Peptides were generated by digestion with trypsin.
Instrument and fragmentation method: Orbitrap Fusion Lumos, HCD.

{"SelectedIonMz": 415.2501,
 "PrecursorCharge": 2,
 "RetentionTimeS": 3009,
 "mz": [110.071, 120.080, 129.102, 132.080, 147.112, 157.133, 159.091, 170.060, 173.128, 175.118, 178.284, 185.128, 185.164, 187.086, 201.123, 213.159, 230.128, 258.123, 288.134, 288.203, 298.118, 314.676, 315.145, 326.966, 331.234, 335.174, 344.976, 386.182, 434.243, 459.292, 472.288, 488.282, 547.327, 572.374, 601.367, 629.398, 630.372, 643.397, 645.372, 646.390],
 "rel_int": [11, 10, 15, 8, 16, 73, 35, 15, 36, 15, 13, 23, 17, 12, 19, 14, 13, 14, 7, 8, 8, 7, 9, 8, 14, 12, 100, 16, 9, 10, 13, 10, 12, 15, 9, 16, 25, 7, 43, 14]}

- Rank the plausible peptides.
  #1 ALWQALK	95%

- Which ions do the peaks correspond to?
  {"y(1)-H2O+": 129.102, "y(1)+": 147.112, "a(2)+": 157.133, "immonium W": 159.091, "b(2)+": 185.128, "y(5)-NH3++": 314.676, "y(3)+": 331.234, "internal-WQA": 386.182, "y(4)+": 459.292, "y(5)+": 645.372}